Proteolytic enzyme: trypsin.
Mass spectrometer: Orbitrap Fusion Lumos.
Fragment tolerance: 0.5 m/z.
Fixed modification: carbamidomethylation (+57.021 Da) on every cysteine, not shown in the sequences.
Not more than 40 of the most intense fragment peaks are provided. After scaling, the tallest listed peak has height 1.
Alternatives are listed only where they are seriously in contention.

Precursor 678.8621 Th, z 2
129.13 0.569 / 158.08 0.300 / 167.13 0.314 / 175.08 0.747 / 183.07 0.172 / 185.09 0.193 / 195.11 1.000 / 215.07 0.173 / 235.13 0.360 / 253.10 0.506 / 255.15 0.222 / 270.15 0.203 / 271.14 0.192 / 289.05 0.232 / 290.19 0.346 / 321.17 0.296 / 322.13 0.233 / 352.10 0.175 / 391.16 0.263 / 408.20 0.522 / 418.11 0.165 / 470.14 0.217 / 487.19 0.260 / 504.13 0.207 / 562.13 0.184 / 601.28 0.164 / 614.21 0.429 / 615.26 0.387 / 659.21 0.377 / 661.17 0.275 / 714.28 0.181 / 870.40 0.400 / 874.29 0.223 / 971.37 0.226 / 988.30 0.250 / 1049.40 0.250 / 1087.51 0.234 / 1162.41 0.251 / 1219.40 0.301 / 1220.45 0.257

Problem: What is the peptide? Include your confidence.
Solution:
1. LRVNCINPGGTR	confident

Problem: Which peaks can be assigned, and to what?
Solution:
y1-NH3: 158.08
y1: 175.08
b2-NH3: 253.10
b2: 270.15
b3-NH3: 352.10
y5-NH3: 470.14
y5: 487.19
y6: 601.28
y7: 714.28
b7: 870.40
y8: 874.29
y9-NH3: 971.37
y9: 988.30
y10: 1087.51

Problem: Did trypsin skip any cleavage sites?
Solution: Missed after R2; count 1.

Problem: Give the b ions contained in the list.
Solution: b2 and b7.